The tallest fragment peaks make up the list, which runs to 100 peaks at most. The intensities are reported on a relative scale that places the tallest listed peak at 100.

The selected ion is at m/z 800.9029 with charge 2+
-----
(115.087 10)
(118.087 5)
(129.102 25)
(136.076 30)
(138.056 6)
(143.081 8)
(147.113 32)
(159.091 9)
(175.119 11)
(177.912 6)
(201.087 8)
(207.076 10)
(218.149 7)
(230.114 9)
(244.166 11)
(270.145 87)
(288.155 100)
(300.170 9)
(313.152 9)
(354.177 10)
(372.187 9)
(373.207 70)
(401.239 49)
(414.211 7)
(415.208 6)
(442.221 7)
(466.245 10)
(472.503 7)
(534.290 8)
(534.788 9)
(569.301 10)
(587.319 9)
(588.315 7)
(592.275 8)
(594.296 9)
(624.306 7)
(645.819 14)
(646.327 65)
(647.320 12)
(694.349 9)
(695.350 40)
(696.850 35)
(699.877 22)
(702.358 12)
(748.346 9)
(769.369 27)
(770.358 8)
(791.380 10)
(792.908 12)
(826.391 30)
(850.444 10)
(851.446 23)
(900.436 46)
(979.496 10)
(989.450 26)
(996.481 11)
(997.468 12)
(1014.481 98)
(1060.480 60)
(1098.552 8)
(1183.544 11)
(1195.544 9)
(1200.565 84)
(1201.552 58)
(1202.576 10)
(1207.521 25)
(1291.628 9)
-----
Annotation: 147.113 is y1 +K; 373.207 is y3 +PE; 900.436 is y8; 1014.481 is y9 +N; 1200.565 is y10 +W; 288.155 is b3 +SSI; 401.239 is b4 +L; 587.319 is b5 +W; 129.102 is y1-H2O; 997.468 is y9-NH3; 1183.544 is y10-NH3; 592.275 is y10-NH3++; 270.145 is b3-H2O; 569.301 is b5-H2O; 996.481 is b9-NH3; 300.170 is internal LW; 313.152 is internal NTP; 414.211 is internal LWN; 159.091 is W immonium
Interpretation: SSILWNTPNSQPEK, strong
Elemental formula: C70H109N19O24; Precursor error: +1.2 ppm; Explained intensity: 47%; Backbone bonds with an ion: 6 of 13; Protein's organism: Homo sapiens; Observed mass: 1599.791 Da

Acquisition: The origin of the sample is Homo sapiens. The sample: strain: U2OS; treatment: hydroxyurea; time: 24 h; extract: His10-SUMO-2 conjugate purification (denaturing). Enzymatic digestion was performed using trypsin. Note that fragmentation was by HCD.